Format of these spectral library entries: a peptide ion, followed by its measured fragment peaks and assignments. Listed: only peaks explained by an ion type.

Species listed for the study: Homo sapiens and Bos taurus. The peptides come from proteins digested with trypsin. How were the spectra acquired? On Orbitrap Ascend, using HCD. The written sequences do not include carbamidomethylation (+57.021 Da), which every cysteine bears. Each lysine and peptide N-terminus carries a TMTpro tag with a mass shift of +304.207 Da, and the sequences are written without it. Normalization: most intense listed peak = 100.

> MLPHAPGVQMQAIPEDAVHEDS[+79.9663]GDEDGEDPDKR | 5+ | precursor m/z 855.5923
155.08(20) "PG internal"
175.12(17) "y1"
226.12(11) "APG internal"
235.12(8) "PH internal"
254.15(10) "PGV internal"
260.10(14) "QM internal"
304.21(79) "y2(2+)"
331.14(14) "MQA internal"
342.12(22) "PED internal"
382.13(8) "HED internal"
382.21(22) "PGVQ internal"
392.23(60) "b4(2+)"
410.25(100) "y4(2+)"
413.16(18) "PEDA internal"
427.74(33) "b5(2+)"
436.25(40) "b1"
504.78(12) "b7(2+)"
521.34(7) "a2"
549.33(97) "b2"
554.31(19) "b8(2+)"
560.79(38) "y7(2+)"
607.42(19) "y2"
618.34(26) "b9(2+)"
646.39(12) "b3"
682.83(8) "y9(2+)"
683.86(12) "b10(2+)"
695.61(9) "y15(3+)"
747.89(37) "b11(2+)"
768.85(15) "y11(2+)"
803.36(10) "y12-H3PO4(2+)"
819.49(34) "y4"
839.95(39) "b13(2+)"
852.19(16) "precursor-NH3(5+)"
860.87(14) "y13-H3PO4(2+)"
861.38(17) "y13-H3PO4(2+) M+1"
866.02(23) "y20(3+)"
925.40(12) "y14-H3PO4(2+)"
993.92(18) "y15-H3PO4(2+)"
1042.91(8) "y15(2+)"
1043.42(12) "y15(2+) M+1"
1249.54(27) "y20-H3PO4(2+)"
1298.52(10) "y20(2+)"
Certainty: 0.99

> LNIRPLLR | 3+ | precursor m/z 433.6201
157.11(4) "y1-H2O"
158.09(17) "y1-NH3"
175.12(100) "y1"
249.67(5) "y4(2+)"
271.18(9) "y2-NH3"
288.20(5) "y2"
305.21(18) "tag ion"
319.21(5) "y5-NH3(2+)"
390.30(6) "a1"
401.27(31) "b4(2+)"
418.29(25) "b1"
481.31(13) "y4-NH3"
498.33(92) "y4"
506.33(29) "b6(2+)"
532.33(40) "b2"
562.87(31) "b7(2+)"
637.40(23) "y5-NH3"
645.42(12) "b3"
750.49(12) "y6-NH3"
864.53(35) "y7-NH3"
Certainty: 0.99

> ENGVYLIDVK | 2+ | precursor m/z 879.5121
305.21(27) "tag ion"
406.26(9) "a1"
434.25(42) "b1"
451.31(79) "y1"
548.30(21) "b2"
550.38(100) "y2"
605.31(24) "b3"
665.41(55) "y3"
704.38(69) "b4"
778.48(38) "y4"
839.44(7) "a5"
867.44(60) "b5"
870.51(37) "precursor-H2O(2+)"
870.99(51) "precursor-NH3(2+)"
891.57(26) "y5"
980.52(64) "b6"
1054.65(48) "y6"
1093.60(56) "b7"
1208.63(94) "b8"
1210.71(16) "y8"
1307.70(34) "b9"
1324.77(21) "y9"
Certainty: 0.99

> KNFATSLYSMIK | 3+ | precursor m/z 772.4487
305.21(24) "tag ion"
369.26(20) "b1(2+)"
451.31(100) "y1"
535.33(40) "b4(2+)"
564.40(74) "y2"
585.87(31) "b5(2+)"
629.36(94) "b6(2+)"
676.90(42) "b7-H2O(2+)"
685.91(82) "b7(2+)"
695.44(23) "y3"
766.46(31) "precursor-H2O(3+)"
766.78(52) "precursor-NH3(3+)"
767.43(99) "b8(2+)"
782.47(76) "y4"
810.96(69) "b9(2+)"
876.47(49) "b10(2+)"
945.52(59) "y5"
1246.68(27) "y8"
Certainty: 0.99